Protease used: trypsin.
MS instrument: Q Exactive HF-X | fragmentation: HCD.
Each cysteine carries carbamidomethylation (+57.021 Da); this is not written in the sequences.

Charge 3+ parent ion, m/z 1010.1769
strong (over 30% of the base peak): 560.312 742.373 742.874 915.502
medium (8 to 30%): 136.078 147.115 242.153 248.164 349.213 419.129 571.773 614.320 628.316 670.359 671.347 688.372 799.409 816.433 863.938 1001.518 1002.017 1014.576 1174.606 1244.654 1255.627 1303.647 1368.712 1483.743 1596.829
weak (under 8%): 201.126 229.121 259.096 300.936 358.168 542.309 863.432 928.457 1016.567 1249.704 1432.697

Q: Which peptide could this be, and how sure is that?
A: {"AGLYQQESHQLIDIEECVVQQPNTTK": "99%"}

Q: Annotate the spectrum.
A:
136.078 imm(Y)
147.115 y1
201.126 int ID-CO
229.121 int ID
242.153 b3
248.164 y2
259.096 int EE
349.213 y3
358.168 int DIE
419.129 int EEC
560.312 y5
571.773 b10^2+
628.316 b11^2+
670.359 y6-H2O
671.347 y6-NH3
688.372 y6
742.373 b13^2+
742.874 b13^2+ 13C
799.409 y7-NH3
816.433 y7
863.432 b15^2+
863.938 b15^2+ 13C
915.502 y8
1014.576 y9
1174.606 y10
1255.627 b11
1303.647 y11
1368.712 b12
1432.697 y12
1483.743 b13
1596.829 b14

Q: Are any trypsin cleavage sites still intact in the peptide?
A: None present.

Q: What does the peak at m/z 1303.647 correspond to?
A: Peak at m/z 1303.647, assigned y11: the last 11 residues (ECVVQQPNTTK), charge 1+.

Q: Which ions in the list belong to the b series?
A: b3, b10, b11, b12, b13, b14 and b15.